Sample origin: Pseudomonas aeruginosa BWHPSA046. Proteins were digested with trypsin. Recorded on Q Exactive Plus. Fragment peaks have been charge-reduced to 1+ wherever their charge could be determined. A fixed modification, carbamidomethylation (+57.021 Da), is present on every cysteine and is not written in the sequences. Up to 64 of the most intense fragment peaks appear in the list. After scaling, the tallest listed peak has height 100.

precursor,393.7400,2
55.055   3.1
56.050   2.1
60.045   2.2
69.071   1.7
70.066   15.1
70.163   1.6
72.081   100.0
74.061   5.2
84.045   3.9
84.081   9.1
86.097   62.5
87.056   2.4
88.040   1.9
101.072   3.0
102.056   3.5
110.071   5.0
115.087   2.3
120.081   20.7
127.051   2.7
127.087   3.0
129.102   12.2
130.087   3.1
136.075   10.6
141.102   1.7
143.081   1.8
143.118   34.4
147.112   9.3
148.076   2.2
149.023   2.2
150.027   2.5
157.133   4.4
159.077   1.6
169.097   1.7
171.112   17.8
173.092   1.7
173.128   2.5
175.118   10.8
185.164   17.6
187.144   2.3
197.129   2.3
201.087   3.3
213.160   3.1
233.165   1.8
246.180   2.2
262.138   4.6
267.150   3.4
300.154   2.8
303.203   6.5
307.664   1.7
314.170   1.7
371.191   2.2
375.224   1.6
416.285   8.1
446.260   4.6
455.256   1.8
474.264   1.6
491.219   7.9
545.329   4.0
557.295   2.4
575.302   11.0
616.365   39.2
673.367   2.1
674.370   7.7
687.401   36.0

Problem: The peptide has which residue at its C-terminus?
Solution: Lysine, written K.

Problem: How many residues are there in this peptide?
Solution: Peptide length = 8 residues.

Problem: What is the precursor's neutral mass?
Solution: First m/z − 1.00728, then × 2: 785.465 Da.

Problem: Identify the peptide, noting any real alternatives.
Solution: VAAELGVK (confidence 0.99)

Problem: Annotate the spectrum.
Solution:
* 72.081 = immonium V
* 86.097 = immonium L/I
* 616.365 = y6
* 687.401 = y7
* 143.118 = a2
* 171.112 = b2
* 129.102 = y1-H2O
* 147.112 = y1
* 84.081 = immonium K-NH3
* 416.285 = y4
* 303.203 = y3
* 545.329 = y5
* 84.045 = immonium E-H2O
* 102.056 = immonium E
* 201.087 = internal AE
* 130.087 = y1-NH3
* 300.154 = internal ELG
* 115.087 = internal AA-CO
* 246.180 = y2
* 371.191 = b4
* 143.081 = internal AA
* 173.092 = internal AE-CO
* 314.170 = internal AEL

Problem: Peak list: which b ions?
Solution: b2 and b4.